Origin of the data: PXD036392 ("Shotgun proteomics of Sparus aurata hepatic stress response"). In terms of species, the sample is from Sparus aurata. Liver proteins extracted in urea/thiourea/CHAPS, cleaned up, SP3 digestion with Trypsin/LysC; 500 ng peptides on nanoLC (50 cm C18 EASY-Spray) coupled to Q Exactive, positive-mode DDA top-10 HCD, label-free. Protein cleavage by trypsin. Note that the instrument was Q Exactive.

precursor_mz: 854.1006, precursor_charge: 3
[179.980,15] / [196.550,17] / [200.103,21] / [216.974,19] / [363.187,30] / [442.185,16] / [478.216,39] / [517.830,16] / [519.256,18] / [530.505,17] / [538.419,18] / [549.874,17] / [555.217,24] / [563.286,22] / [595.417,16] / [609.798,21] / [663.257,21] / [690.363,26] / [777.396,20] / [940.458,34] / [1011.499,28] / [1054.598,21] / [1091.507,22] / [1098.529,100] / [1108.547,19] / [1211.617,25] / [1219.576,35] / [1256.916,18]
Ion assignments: y3 +TDK at 363.187 | y4 +D at 478.216 | y6 +LV at 690.363 | y7 +S at 777.396 | y8 +Y at 940.458 | y9 +A at 1011.499 | y10 +S at 1098.529 | y11 +I at 1211.617 | b9²⁺ at 519.256 | b10 +A at 1108.547 | b5-H2O at 555.217 | b10-NH3 at 1091.507 | b11-NH3 at 1219.576 | b11-H2O²⁺ at 609.798 | int AQ at 200.103
Likeliest peptide: QNTNDIHTLAQLISAYSLVDTDK (0.90)
PTMs: none
Calculated monoisotopic mass: 2559.2817 Da
Matched intensity: 67%
Bonds covered: 10 of 22
Precursor neutral mass: 2559.280 Da
Order not fixed by the main ion series: Q1-L9, Q11-L12, L18-V19, T21-K23